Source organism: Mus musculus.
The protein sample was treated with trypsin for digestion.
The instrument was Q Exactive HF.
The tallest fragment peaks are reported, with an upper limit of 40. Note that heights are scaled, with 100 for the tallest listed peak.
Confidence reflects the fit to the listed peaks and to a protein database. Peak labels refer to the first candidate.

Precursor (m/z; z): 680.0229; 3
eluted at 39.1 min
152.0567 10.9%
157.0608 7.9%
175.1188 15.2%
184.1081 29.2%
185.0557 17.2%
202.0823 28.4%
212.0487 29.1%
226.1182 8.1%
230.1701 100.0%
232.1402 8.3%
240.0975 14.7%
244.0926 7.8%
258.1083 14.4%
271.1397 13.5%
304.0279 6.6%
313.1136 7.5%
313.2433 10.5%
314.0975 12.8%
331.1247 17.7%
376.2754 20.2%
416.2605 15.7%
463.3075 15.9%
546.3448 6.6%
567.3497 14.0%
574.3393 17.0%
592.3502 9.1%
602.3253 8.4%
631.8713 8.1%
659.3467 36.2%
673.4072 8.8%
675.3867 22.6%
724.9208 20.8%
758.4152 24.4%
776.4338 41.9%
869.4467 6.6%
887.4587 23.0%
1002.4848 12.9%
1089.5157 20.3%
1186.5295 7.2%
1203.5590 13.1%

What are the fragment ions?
[(376.2754, "y1"), (463.3075, "y2"), (592.3502, "y3"), (776.4338, "y5"), (567.3497, "y6 2+"), (631.8713, "y7 2+"), (675.3867, "y8 2+"), (724.9208, "y9 2+"), (202.0823, "b2"), (331.1247, "b3"), (574.3393, "y3-H2O"), (185.0557, "b2-NH3"), (313.1136, "b3-H2O"), (314.0975, "b3-NH3"), (673.4072, "int. VSEK(+229.16)"), (230.1701, "intact tag")]

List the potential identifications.
SNEQMVSEK(+229.16)PSESK(+229.16)
How sure: confident

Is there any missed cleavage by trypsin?
No missed cleavages.